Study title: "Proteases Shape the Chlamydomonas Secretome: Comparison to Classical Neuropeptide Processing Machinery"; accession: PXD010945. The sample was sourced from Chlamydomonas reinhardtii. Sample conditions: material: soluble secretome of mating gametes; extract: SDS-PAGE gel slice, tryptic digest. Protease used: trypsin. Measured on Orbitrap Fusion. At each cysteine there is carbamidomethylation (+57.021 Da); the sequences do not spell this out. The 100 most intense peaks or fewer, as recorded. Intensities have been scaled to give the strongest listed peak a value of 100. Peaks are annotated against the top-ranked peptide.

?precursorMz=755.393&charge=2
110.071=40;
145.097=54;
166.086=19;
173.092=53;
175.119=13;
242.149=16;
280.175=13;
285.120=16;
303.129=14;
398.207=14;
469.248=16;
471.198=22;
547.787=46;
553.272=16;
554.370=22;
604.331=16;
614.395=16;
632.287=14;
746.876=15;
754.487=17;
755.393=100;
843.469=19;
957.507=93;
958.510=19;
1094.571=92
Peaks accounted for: 175.119 -> y(1), 614.395 -> y(5), 843.469 -> y(7), 957.507 -> y(8), 1094.571 -> y(9), 547.787 -> y(9)++, 604.331 -> y(10)++, 303.129 -> b(4), 553.272 -> b(6), 285.120 -> b(4)-H2O, 398.207 -> b(5)-H2O, 746.876 -> precursor-NH3++, 755.393 -> precursor++, 110.071 -> H immonium, 958.510 -> y(8) iso1
Call: GSASLHNNDINVLR
Confidence: 0.90
Modifications: none
Intensity explained: 68%
Protein: Uncharacterized protein (CHLRE_10g427400v5, A0A2K3D9L3)
Position in protein: 5-18
Organism: Chlamydomonas reinhardtii
Precursor neutral mass: 1508.771 Da